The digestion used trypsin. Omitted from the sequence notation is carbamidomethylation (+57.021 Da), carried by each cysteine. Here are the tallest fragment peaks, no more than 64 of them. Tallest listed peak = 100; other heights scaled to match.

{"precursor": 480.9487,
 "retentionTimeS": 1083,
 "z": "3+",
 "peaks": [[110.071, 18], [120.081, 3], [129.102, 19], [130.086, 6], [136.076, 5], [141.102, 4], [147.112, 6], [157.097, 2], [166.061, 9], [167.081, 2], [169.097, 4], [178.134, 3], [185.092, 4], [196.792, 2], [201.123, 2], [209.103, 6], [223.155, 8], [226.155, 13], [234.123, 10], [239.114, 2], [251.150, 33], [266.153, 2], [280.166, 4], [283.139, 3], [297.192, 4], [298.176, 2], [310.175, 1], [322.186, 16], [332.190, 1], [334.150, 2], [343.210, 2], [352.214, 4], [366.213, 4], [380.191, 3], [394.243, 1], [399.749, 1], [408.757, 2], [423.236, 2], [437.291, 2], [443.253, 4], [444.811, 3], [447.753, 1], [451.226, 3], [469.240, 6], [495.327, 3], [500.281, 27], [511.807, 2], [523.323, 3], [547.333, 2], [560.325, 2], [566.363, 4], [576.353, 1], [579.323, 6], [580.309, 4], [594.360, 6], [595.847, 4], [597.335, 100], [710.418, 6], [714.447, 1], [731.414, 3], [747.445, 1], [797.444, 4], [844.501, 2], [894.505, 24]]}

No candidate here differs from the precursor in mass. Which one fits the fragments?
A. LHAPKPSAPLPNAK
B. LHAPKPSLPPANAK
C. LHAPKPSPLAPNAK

Result: B, LHAPKPSLPPANAK.

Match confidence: near certain, 99%
What each peak is: {"Imm-H": 110.071, "y1-H2O": 129.102, "y1-NH3": 130.086, "int(AP-CO)": 141.102, "y1": 147.112, "int(PS-CO)": 157.097, "int(PS-H2O)": 167.081, "int(AP)": 169.097, "int(PS)": 185.092, "y2-NH3": 201.123, "int(HA)": 209.103, "a2": 223.155, "int(PK)": 226.155, "b2": 251.150, "int(PSL-H2O)": 280.166, "int(PAN)": 283.139, "int(APK)": 297.192, "int(PSL)": 298.176, "b3": 322.186, "y3": 332.190, "b7++": 366.213, "int(PPAN)": 380.191, "int(APKP)": 394.243, "y13+++": 443.253, "y9++": 447.753, "int(PPANA)": 451.226, "y5": 500.281, "y10++": 511.807, "int(PKPSL)": 523.323, "b5": 547.333, "y11++": 560.325, "y6-NH3": 580.309, "y12++": 595.847, "y6": 597.335, "y7": 710.418, "b7": 731.414, "y8": 797.444, "b8": 844.501, "y9": 894.505}